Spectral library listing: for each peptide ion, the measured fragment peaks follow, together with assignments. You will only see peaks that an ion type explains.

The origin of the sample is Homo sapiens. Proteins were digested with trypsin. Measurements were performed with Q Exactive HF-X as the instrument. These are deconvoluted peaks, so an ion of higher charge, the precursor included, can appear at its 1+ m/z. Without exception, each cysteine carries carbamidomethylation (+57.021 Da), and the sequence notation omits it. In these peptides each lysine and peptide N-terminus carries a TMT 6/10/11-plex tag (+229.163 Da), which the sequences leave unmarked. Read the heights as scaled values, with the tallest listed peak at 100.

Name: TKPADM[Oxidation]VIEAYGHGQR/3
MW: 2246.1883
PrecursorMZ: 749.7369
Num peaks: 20
110.071 12 imm H
175.119 26 y1+
230.171 65 tag ion
554.281 10 y5+
660.483 10 a2+
688.477 18 b2+
717.345 12 y6+
788.381 18 y7+
917.425 23 y8+
943.600 11 a5+
971.595 100 b5+
1030.509 14 y9+
1054.632 26 b6-CH4SO+
1118.630 15 b6+
1153.698 35 b7-CH4SO+
1212.615 17 y11-CH4SO+
1217.699 8 b7+
1266.785 12 b8-CH4SO+
1395.830 14 b9-CH4SO+
1466.867 7 b10-CH4SO+
Match confidence: confident

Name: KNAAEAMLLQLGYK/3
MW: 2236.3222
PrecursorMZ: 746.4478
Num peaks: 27
101.071 10 imm Q
102.055 6 imm E
104.053 7 imm M
136.076 12 imm Y
230.171 68 tag ion
242.150 6 internal LQ
376.277 36 y1+
539.340 9 y2+
596.362 38 y3+
709.446 21 y4+
744.516 5 a3+
772.509 7 b3+
815.552 4 a4+
820.480 8 y5-NH3+
837.505 9 y5+
843.547 9 b4+
944.595 10 a5+
950.590 3 y6+
951.595 4 y6+ isotope
972.590 54 b5+
1015.633 11 a6+
1043.627 100 b6+
1146.672 12 a7+
1174.669 82 b7+
1287.753 38 b8+
1400.834 11 b9+
1528.895 3 b10+
Match confidence: confident

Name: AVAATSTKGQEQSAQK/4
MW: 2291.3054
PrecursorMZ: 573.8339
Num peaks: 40
101.071 17 imm Q
102.055 10 imm E
159.077 5 internal SA
186.088 13 internal GQ
230.171 100 tag ion
240.099 9 internal QE-H2O
244.158 13 y2-NH3++
258.109 5 internal QE
273.213 9 a1+
301.208 23 b1+
372.282 7 a2+
376.277 87 y1+
400.277 30 b2+
415.288 5 internal KG
471.314 64 b3+
486.326 6 y2-H2O+
487.309 32 y2-NH3+
504.336 81 y2+
514.356 5 a4+
542.351 72 b4+
625.389 20 b5-H2O+
643.398 34 b5+
662.406 47 y4+
712.421 17 b6-H2O+
730.432 6 b6+
773.436 12 y5-NH3+
790.464 6 y5+
1160.744 16 a8+
1170.729 16 b8-H2O+
1188.739 55 b8+
1245.761 29 b9+
1345.825 22 a10+
1355.807 7 b10-H2O+
1373.820 45 b10+
1461.849 8 y9+
1474.868 18 a11+
1484.847 8 b11-H2O+
1502.863 39 b11+
1630.922 13 b12+
1699.941 6 b13-H2O+
Match confidence: confident